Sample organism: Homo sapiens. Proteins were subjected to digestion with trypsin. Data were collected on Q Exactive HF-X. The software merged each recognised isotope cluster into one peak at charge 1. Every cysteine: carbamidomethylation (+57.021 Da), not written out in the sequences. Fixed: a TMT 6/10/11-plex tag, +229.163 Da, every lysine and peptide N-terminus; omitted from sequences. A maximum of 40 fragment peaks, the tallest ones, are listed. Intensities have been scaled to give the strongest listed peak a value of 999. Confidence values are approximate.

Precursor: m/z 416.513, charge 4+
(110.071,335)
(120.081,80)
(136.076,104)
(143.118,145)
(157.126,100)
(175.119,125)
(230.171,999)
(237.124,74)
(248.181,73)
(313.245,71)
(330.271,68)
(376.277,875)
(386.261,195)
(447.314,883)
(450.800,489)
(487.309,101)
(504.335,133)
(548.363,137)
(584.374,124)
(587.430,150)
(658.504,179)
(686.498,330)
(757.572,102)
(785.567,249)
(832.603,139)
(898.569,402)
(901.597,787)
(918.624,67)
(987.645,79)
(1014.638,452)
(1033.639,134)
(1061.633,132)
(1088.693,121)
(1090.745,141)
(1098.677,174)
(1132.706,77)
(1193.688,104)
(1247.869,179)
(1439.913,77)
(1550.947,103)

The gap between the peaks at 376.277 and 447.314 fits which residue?
They sit 71.037 apart, and that matches alanine (A) (residue mass 71.037).

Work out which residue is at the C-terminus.
K, that is, lysine.

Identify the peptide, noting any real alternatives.
KVVDNTTAK
Chance of being right: 0.99
Runners-up: n/a

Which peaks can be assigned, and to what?
376.277 y1 | 447.314 y2 | 548.363 y3 | 587.430 b1 | 686.498 b2 | 785.567 b3 | 450.800 b4^2 | 1014.638 b5 | 658.504 a2 | 757.572 a3 | 230.171 whole tag

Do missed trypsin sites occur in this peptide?
1 missed, following K1.

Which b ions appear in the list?
b1, b2, b3, b4 and b5.

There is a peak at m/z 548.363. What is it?
The m/z 548.363 peak is y3, meaning the last 3 residues (TAK), charge 1+.